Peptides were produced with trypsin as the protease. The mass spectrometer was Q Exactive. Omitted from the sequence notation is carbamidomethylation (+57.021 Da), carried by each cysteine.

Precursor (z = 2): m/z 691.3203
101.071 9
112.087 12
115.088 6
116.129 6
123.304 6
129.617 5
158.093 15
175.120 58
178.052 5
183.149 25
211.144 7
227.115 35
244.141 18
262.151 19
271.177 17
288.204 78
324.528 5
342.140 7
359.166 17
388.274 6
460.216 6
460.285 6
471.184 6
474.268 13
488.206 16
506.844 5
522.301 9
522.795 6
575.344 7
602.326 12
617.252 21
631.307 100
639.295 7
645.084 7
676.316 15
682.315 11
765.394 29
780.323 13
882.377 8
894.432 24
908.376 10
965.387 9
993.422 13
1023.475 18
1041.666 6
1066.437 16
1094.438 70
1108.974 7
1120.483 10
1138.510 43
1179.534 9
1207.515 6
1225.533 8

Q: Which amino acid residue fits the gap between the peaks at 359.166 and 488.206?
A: It works out to 129.040, which fits glutamate (E) (residue mass 129.043).

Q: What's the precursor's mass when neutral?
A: Neutral mass = 2 × (m/z − 1.00728) = 1380.626 Da.

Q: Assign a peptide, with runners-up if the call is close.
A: SRDEEYQGELR
Assignment confidence: 0.99

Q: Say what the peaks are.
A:
m/z 101.071: imm Q
m/z 112.087: imm R-NH3
m/z 158.093: y1-NH3
m/z 175.120: y1
m/z 227.115: b2-NH3
m/z 244.141: b2
m/z 271.177: y2-NH3
m/z 288.204: y2
m/z 342.140: b3-NH3
m/z 359.166: b3
m/z 460.216: a4
m/z 471.184: b4-NH3
m/z 474.268: y4
m/z 488.206: b4
m/z 602.326: y5
m/z 617.252: b5
m/z 639.295: y10-NH3(2+)
m/z 682.315: precursor-H2O(2+)
m/z 765.394: y6
m/z 780.323: b6
m/z 894.432: y7
m/z 908.376: b7
m/z 965.387: b8
m/z 1023.475: y8
m/z 1066.437: a9
m/z 1094.438: b9
m/z 1120.483: y9-H2O
m/z 1138.510: y9
m/z 1179.534: a10
m/z 1207.515: b10

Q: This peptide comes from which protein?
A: Enoyl reductase (ER) domain-containing protein (FUG_LOCUS35177, A0A2H3G0Z9, Gibberella zeae), residues 276 to 286.

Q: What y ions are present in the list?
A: y1, y2, y4, y5, y6, y7, y8 and y9.